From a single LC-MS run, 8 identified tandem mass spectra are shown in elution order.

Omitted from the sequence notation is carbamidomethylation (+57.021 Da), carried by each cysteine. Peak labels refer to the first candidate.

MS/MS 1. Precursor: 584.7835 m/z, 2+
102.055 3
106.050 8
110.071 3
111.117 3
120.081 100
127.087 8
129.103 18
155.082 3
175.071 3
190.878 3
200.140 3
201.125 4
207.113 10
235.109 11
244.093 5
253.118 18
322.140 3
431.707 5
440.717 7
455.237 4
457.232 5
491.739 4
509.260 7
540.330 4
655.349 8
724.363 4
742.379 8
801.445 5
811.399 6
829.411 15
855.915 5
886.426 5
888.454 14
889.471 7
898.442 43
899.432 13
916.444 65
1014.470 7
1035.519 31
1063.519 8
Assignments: y1 106.05, immonium F 120.08, a2 127.09, b2 155.08, internal-SS 175.07, y2-18 235.11, y2 253.12, y3-18 322.14, b5 455.24, b7 655.35, b8-18 724.36, b8 742.38, b9-18 811.40, b9 829.41, a10 888.45, b10-18 898.44, b10-17 899.43, b10 916.44, y10 1014.47, a11 1035.52, b11 1063.52
Putative peptide: GPGSRISSSSFS
Estimated probability: 99%
Elemental formula: C48H77N15O19
Backbone bonds with an ion: 7 of 11
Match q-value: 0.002

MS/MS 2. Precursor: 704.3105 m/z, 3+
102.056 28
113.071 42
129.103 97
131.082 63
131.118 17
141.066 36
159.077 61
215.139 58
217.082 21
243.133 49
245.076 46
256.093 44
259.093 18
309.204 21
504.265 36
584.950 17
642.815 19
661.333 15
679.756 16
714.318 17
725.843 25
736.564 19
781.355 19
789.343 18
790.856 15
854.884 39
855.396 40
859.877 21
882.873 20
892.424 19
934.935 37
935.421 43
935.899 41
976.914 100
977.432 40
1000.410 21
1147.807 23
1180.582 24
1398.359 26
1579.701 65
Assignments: immonium E 102.06, a2 131.08, b2-18 141.07, b2 159.08, y2-18 243.13, b3-18 256.09, y4 504.27, y12^2 661.33, y13^2 725.84, y14-18^2 781.36, y15^2 854.88, b16-17^2 859.88, y8 892.42, y17^2 976.91
Putative peptide: GTDEEEETAKESTAEKDEL
Estimated probability: 90%
Elemental formula: C84H135N21O42
Backbone bonds with an ion: 6 of 18
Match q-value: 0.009

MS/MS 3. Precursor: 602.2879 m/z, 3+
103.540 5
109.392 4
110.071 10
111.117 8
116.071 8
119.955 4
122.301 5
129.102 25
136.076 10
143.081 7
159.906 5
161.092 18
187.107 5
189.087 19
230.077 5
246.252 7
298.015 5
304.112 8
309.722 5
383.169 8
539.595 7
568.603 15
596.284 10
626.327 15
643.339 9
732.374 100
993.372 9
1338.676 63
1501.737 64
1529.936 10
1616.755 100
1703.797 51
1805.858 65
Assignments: immonium Y 136.08, a2 161.09, b2 189.09, b3 304.11, y13^3 539.60, y14^3 568.60, parent-18^3 596.28, y10^2 626.33, y6 732.37, y11 1338.68, y12 1501.74, y13 1616.76, y14 1703.80
Putative peptide: TSDYSKYLDSRRAQD
Estimated probability: 90%
Elemental formula: C75H117N23O29
Backbone bonds with an ion: 6 of 14
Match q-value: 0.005

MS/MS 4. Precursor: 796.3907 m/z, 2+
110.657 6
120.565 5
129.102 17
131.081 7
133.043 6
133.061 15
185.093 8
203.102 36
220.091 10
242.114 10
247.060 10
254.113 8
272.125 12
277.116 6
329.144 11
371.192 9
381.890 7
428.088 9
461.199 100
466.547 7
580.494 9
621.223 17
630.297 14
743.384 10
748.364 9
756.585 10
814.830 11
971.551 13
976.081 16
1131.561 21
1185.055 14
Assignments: immonium C(cam) 133.04, y1 133.06, b2-18 185.09, b2 203.10, y2 220.09, internal-PSG 242.11, b3-18 272.13, y3 277.12, internal-PSGS 329.14, b4-18 371.19, y5 461.20, y6 621.22, b9 971.55, b10 1131.56
Putative peptide: TTSVLKNNLCPSGSN
Estimated probability: 90%
Elemental formula: C64H110N20O25S
Backbone bonds with an ion: 6 of 14
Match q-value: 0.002

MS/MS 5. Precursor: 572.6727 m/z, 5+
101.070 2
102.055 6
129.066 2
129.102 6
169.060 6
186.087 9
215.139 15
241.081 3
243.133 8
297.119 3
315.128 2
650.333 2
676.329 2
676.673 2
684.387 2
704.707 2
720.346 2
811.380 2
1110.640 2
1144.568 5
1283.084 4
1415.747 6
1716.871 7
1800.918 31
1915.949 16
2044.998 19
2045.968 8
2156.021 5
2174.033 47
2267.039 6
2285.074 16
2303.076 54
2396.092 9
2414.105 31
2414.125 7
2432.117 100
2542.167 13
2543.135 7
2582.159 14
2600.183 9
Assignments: immonium Q 101.07, immonium E 102.06, internal-GQ 186.09, a2 215.14, b2 243.13, internal-EGQ-18 297.12, internal-EGQ 315.13, y20^3 811.38, y9 1110.64, y12 1415.75, y15 1800.92, y16 1915.95, y17 2045.00, y18-18 2156.02, y18 2174.03, y19-18 2285.07, y19 2303.08, y20-18 2414.11, y20 2432.12, y21-18 2542.17, y21-17 2543.14, y22-17 2600.18
Putative peptide: LEGQEEEEDNRDSSMKLSFRARAY-[Amidated]
Estimated probability: 90%
Elemental formula: C118H187N37O44S
Backbone bonds with an ion: 9 of 23
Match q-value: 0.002

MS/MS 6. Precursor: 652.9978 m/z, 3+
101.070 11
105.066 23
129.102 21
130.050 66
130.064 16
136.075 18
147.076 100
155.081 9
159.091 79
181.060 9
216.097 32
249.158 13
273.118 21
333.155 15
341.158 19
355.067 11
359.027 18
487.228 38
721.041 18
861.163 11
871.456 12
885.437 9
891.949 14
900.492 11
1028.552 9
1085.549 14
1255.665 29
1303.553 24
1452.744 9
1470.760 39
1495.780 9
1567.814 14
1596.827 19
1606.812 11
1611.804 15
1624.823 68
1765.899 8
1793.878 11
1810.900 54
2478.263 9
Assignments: immonium Q 101.07, y1-17 130.05, y1 147.08, internal-PG 155.08, immonium W 159.09, b2 216.10, b3 273.12, y2 333.16, internal-PGW 341.16, y4 487.23, b8 885.44, b14-18 1452.74, b14 1470.76, b15 1567.81, a16 1596.83, b16-18 1606.81, b16 1624.82, b17-17 1793.88, b17 1810.90
Putative peptide: SQGLVDREKGLSAEPGWQ
Estimated probability: 90%
Elemental formula: C84H133N25O29
Backbone bonds with an ion: 7 of 17
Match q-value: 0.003

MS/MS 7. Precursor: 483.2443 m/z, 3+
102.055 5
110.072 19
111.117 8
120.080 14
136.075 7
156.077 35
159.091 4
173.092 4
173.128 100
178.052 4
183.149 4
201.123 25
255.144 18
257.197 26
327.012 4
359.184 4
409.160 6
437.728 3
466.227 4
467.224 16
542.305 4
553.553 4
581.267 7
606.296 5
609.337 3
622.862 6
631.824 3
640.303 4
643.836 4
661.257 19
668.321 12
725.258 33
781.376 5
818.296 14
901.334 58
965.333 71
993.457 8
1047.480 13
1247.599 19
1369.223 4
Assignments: immonium H 110.07, y1 156.08, a2 173.13, b2 201.12, y2 255.14, y6^2 359.18, y4 467.22, y10 1047.48, y12 1247.60
Putative peptide: SLSLADSGHLPDVH
Estimated probability: 90%
Elemental formula: C62H98N18O22
Backbone bonds with an ion: 6 of 13
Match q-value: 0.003

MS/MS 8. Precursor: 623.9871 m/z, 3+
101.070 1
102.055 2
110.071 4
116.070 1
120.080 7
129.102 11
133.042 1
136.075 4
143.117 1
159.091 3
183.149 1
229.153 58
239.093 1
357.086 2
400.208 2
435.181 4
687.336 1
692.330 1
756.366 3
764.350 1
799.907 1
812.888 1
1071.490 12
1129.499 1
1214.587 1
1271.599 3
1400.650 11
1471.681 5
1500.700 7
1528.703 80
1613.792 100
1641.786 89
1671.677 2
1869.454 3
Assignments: immonium E 102.06, immonium W 159.09, y2 229.15, b3 400.21, b15-17^2 812.89, b9 1071.49, b11 1271.60, b12 1400.65, b13 1471.68, a14 1500.70, b14 1528.70, a15 1613.79, b15 1641.79
Putative peptide: GWRPSSREDSLEAGLPL
Estimated probability: 99%
Elemental formula: C81H128N24O27
Backbone bonds with an ion: 7 of 16
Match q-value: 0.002

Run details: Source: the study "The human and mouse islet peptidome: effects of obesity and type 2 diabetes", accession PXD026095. Species listed for the study: Homo sapiens and Mus musculus. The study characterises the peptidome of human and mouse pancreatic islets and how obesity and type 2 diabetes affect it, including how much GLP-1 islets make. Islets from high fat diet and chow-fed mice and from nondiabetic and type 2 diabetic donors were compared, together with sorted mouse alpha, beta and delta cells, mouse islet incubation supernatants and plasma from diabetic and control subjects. Proteolytic digestion was not part of the sample preparation. Source instrument: Q Exactive.